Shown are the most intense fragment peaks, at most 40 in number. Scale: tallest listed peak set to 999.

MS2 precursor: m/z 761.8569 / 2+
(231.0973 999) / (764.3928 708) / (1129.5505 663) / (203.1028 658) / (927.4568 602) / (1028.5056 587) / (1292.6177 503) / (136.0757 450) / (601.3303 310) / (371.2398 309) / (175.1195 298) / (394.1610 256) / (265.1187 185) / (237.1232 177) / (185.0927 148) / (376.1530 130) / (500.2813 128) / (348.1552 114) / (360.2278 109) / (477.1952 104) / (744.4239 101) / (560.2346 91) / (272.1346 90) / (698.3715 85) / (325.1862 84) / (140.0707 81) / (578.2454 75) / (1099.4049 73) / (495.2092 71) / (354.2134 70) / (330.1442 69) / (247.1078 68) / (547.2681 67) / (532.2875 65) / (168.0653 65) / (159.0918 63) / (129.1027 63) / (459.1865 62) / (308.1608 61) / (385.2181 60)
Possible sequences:
1. TEYTTYYTEPVR [confident]
Mods: none
Monoisotopic mass: 1521.6987 Da
Error: +0.3 ppm
Explained intensity: 83%
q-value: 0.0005
From protein: Uncharacterized protein (PSYICH_LOCUS8518, A0A9P0GG61)
Residues: 363-374
Species: Psylliodes chrysocephalus
Neutral mass: 1521.699 Da
Fragment assignments:
y1: 175.1195
y3: 371.2398
y4: 500.2813
y5: 601.3303
y6: 764.3928
y7: 927.4568
y8: 1028.5056
y9: 1129.5505
y10: 1292.6177
b2: 231.0973
b3: 394.1610
b4: 495.2092
y3-NH3: 354.2134
b3-H2O: 376.1530
b4-H2O: 477.1952
b5-H2O: 578.2454
a2: 203.1028
int(YT-CO): 237.1232
int(YT-H2O): 247.1078
int(YT): 265.1187
Y immonium: 136.0757

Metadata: Species sampled: Psylliodes chrysocephalus. The sample: material: whole body, adult females (pool of 4). The enzyme used for digestion was trypsin. Instrument = Q Exactive; fragmentation = HCD.